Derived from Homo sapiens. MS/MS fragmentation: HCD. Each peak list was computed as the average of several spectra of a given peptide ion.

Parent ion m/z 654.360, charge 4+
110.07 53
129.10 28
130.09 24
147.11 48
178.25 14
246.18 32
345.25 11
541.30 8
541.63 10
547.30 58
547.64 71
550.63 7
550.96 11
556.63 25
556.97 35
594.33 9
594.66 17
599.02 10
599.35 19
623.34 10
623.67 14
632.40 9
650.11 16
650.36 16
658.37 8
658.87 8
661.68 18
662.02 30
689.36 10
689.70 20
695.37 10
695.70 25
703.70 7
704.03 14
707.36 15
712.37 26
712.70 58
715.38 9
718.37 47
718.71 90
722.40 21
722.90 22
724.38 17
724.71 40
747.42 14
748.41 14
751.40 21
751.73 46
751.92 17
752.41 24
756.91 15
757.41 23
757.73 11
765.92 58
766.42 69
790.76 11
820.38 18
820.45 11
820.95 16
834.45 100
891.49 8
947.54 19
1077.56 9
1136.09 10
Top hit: RLYEEEIRILQSHISDTSVVVK
Confidence in the match: very high
Modified residues: none | Molecular formula: C115H192N32O37 | Calculated mass: 2613.4126 Da | Intensity explained: 56% | Cleavages seen: 13 of 21 | Order not shown by the fragments: R1-E6, I7-L10
Fragment annotation:
ion	m/z
y8	834.45
b12++ M+1	766.42
b12++	765.92
immonium H	110.07
y1	147.11
b18+++ M+1	724.71
b13+++ M+1	556.97
y2	246.18
b16+++ M+1	662.02
y1-H2O	129.10
b13+++	556.63
y1-NH3	130.09
b12-H2O++ M+1	757.41
b11++ M+1	722.90
b11++	722.40
y16+++ M+1	599.35
y9	947.54
b6	820.38
b16+++	661.68
b18+++	724.38
b14+++ M+1	594.66
prec-NH3++++	650.11
prec-NH3++++ M+1	650.36
b12-H2O++	756.91
b15+++ M+1	623.67
y7	747.42
y3	345.25
y16+++	599.02
b17+++	695.37
b15+++	623.34
b18-NH3++	1077.56
b14+++	594.33
y6	632.40
b10++ M+1	658.87
b10++	658.37